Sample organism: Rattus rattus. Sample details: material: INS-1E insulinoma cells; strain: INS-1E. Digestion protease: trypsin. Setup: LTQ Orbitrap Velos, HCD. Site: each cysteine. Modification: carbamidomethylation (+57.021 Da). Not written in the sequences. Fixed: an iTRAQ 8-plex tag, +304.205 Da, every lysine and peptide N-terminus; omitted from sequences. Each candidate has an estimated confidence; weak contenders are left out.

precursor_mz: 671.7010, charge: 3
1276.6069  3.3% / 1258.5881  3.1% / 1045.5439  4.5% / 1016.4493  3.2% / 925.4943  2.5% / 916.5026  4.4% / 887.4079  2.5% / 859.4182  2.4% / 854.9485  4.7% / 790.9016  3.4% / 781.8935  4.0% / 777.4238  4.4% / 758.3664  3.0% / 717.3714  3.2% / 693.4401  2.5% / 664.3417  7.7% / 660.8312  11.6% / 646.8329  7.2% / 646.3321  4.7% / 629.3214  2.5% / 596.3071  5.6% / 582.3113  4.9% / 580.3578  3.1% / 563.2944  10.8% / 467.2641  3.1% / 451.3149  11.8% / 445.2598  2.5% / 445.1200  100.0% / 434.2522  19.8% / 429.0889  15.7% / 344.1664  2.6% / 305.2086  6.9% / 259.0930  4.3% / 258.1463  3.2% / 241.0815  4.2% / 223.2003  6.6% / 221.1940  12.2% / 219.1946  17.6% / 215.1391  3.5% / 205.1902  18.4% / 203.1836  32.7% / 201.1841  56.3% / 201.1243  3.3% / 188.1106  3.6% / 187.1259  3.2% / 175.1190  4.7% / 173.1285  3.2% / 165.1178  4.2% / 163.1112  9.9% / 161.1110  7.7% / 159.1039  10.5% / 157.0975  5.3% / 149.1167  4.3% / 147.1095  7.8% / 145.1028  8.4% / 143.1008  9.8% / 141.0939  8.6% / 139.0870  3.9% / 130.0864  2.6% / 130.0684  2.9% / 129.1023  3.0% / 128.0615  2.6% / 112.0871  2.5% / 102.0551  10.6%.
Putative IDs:
  EETLREEELEK (prob. 0.99)
Elemental formula: C72[13C]14H145N21[15N]2O31; Precursor mass error: -3.7 ppm; Matched intensity: 22%; Bond coverage: 9 of 10; Source protein: Small ribosomal subunit protein mS25 (Mrps25, Q4QR80); Order not fixed by the main ion series: none
What each peak is: imm E (102.0551) | imm R-NH3 (112.0871) | cleaved tag (305.2086) | b1 (434.2522) | y1 (451.3149) | b5++ (467.2641) | b2 (563.2944) | y2 (580.3578) | b7++ (596.3071) | b3-H2O (646.3321) | b8++ (660.8312) | b3 (664.3417) | y3 (693.4401) | b9++ (717.3714) | b4 (777.4238) | b10++ (781.8935) | b5-NH3 (916.5026) | b6-NH3 (1045.5439)